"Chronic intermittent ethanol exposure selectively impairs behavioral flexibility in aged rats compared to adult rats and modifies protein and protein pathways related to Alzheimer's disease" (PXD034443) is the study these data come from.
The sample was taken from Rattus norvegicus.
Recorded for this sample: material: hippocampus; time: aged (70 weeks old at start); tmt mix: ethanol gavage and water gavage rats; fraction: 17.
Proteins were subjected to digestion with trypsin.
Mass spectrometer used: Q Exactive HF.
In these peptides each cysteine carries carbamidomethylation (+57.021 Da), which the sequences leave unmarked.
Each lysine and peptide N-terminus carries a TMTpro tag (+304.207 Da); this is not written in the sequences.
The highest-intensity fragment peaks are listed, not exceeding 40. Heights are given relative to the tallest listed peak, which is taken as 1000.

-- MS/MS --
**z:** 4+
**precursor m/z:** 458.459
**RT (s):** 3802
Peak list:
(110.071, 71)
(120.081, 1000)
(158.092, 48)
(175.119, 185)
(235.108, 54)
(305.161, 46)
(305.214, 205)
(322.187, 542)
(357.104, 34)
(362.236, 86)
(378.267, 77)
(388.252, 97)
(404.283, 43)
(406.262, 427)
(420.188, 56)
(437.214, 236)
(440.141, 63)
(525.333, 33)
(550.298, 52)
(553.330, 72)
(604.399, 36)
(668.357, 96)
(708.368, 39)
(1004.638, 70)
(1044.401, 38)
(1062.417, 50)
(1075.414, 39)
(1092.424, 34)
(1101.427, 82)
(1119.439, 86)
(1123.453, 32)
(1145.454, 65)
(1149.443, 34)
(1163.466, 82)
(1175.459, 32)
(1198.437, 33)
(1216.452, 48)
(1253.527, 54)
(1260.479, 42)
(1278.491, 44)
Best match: TFDTNSDGTIDFR with a calcium ion in place of two protons (+37.947 Da); the site is not settled, 0.90
Peak labels: imm F (120.081) | y1-17 (158.092) | y1 (175.119) | y2-17 (305.161) | tag ion (305.214) | y2 (322.187) | a1 (378.267) | b1 (406.262) | y3-17 (420.188) | y3 (437.214) | a2 (525.333) | y4 (550.298) | b2 (553.330) | b3 (668.357) | y6 (708.368) | y9-18 (1044.401) | y9 (1062.417) | b7 (1123.453) | y10-18 (1145.454) | y10 (1163.466) | y11-18 (1260.479) | y11 (1278.491)